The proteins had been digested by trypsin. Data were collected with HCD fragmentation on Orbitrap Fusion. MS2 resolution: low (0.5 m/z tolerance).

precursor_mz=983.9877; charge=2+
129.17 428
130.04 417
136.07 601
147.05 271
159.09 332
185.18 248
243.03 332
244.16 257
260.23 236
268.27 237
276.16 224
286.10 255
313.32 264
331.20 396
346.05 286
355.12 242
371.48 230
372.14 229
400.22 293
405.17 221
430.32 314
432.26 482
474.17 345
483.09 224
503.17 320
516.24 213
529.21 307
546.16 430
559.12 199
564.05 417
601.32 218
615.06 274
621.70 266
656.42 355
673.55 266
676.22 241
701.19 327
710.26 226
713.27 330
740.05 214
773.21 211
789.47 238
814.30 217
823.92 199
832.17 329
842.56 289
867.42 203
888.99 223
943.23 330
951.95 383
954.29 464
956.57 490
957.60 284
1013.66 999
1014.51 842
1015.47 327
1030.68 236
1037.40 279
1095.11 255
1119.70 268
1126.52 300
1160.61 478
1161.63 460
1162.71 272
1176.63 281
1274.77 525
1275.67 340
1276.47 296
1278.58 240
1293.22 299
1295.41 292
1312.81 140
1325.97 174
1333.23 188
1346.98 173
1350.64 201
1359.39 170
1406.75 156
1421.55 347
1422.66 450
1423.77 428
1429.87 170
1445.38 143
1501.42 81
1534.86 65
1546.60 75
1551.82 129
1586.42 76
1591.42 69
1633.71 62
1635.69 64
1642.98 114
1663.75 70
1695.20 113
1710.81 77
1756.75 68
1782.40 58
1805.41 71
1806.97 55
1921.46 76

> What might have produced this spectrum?
SSNQEFNFGPWQLTAIK [0.99]

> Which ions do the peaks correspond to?
129.17 y1-H2O; 147.05 y1 or a2; 159.09 imm. W; 260.23 y2; 313.32 y3-H2O; 331.20 y3; 400.22 b4-NH3; 432.26 y4; 529.21 b5-NH3; 546.16 b5; 673.55 y6; 676.22 b6-NH3; 789.47 b7-H2O; 842.56 y7-NH3; 954.29 b8; 956.57 y8; 957.60 y8 M+1; 1013.66 y9; 1160.61 y10; 1274.77 y11; 1275.67 y11 M+1; 1421.55 y12; 1422.66 b12; 1423.77 b12 M+1